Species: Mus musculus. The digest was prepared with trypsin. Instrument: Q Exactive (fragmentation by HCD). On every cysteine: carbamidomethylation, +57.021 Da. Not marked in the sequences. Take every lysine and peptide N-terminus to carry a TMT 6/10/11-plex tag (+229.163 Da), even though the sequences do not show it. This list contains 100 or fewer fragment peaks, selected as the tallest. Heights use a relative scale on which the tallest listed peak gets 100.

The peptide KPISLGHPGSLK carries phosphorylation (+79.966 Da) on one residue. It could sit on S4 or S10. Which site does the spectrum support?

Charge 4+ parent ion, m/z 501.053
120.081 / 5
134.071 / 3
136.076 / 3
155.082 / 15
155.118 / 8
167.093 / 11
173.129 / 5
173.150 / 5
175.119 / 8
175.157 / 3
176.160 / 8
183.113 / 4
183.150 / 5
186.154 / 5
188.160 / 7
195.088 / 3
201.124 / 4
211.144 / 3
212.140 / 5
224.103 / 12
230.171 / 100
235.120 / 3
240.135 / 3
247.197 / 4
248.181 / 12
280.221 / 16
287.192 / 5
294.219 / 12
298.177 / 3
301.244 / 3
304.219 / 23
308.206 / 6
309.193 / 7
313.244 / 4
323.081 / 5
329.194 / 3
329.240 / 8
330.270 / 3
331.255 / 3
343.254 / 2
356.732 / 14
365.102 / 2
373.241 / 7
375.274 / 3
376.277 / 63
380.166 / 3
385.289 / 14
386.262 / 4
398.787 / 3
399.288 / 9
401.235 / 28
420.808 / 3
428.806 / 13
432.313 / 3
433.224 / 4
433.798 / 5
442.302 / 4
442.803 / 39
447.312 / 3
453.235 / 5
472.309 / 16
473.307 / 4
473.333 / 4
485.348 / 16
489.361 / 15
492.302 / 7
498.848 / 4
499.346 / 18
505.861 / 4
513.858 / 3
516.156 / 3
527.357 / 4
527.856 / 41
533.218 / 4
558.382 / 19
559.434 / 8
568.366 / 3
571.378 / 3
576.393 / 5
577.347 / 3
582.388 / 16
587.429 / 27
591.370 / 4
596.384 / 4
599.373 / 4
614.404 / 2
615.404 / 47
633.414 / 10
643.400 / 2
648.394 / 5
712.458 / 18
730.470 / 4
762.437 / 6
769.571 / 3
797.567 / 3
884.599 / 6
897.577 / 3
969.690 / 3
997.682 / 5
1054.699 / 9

Agreement with b4 2+ at 442.803, b5 2+ at 499.346 and b6 2+ at 527.856 is found for S10 but not for S4. The modification is placed on S10, which gives KPISLGHPGS(ph)LK.

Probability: 99%
Assigned peaks: 230.171: intact tag, 294.219: b1 2+, 298.177: internal-PIS, 308.206: y4-H3PO4 2+, 356.732: y5-H3PO4 2+, 376.277: y1, 399.288: b3 2+, 433.798: b4-H2O 2+, 442.803: b4 2+, 489.361: y2, 499.346: b5 2+, 527.856: b6 2+, 558.382: y3-H3PO4, 559.434: a1, 587.429: b1, 596.384: b7 2+, 615.404: y4-H3PO4, 712.458: y5-H3PO4, 769.571: a3, 797.567: b3, 884.599: b4, 969.690: a5, 997.682: b5, 1054.699: b6